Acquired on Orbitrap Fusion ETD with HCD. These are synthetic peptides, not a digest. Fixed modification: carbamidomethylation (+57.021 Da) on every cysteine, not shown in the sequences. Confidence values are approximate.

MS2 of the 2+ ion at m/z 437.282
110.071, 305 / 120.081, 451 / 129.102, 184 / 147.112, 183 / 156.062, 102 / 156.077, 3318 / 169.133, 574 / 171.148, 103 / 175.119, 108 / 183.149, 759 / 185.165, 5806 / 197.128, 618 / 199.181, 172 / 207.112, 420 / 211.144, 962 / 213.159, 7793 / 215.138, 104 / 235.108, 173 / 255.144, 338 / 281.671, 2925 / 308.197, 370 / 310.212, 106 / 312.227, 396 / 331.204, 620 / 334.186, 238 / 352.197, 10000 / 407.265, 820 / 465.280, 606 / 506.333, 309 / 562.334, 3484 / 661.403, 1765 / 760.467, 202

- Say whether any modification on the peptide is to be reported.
  No, there is none to report.

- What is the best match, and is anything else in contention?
  1. IVVPIPVH (confidence 0.99)

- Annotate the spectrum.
  156.08 (y(1)+); 255.14 (y(2)+); 352.20 (y(3)+); 465.28 (y(4)+); 562.33 (y(5)+); 281.67 (y(5)++); 661.40 (y(6)+); 331.20 (y(6)++); 760.47 (y(7)+); 213.16 (b(2)+); 312.23 (b(3)+); 334.19 (y(3)-H2O+); 185.17 (a(2)+); 169.13 (VP-CO internal); 183.15 (PI-CO internal); 197.13 (VP internal); 211.14 (PI internal); 308.20 (PIP internal); 310.21 (VPI internal); 407.27 (VPIP internal); 110.07 (immonium H)

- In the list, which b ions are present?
  b2 and b3.

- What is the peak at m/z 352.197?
  The peak at m/z 352.197 is the ion y(3)+, which here means the last 3 residues (PVH), charge 1+.

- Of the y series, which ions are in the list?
  y1, y2, y3, y4, y5, y6 and y7.

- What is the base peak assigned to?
  m/z 352.197 = y(3)+; the last 3 residues (PVH), charge 1+.